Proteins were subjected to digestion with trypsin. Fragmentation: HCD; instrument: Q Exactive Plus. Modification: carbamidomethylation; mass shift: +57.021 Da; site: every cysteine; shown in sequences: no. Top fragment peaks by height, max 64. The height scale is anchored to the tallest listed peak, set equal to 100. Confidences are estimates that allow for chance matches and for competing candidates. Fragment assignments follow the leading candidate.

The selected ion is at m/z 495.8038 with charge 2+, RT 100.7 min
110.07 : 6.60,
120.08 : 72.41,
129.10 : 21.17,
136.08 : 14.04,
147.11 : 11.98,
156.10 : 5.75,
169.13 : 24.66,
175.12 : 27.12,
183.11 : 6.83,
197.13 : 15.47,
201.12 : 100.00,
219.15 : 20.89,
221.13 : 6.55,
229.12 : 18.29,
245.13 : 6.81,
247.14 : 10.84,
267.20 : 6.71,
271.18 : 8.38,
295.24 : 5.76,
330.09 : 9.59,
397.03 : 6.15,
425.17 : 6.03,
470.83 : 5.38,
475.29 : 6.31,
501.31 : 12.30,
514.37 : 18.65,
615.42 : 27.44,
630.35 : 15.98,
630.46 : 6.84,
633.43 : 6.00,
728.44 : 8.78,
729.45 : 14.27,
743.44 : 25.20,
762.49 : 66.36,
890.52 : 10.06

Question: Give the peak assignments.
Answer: immonium F (120.08) | y1 (175.12) | a2 (201.12) | b2 (229.12) | y2-NH3 (271.18) | int. IFTL (475.29) | y4 (514.37) | y5 (615.42) | y6 (762.49)

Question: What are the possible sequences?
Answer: {"DIFTLLLR": 0.95}

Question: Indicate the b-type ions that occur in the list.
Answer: b2.

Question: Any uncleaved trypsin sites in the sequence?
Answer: Missed sites: 0.

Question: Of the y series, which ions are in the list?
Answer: y1, y4, y5 and y6.

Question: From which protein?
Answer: Codanin-1 (CDAN1, Q8IWY9), residues 715 to 722.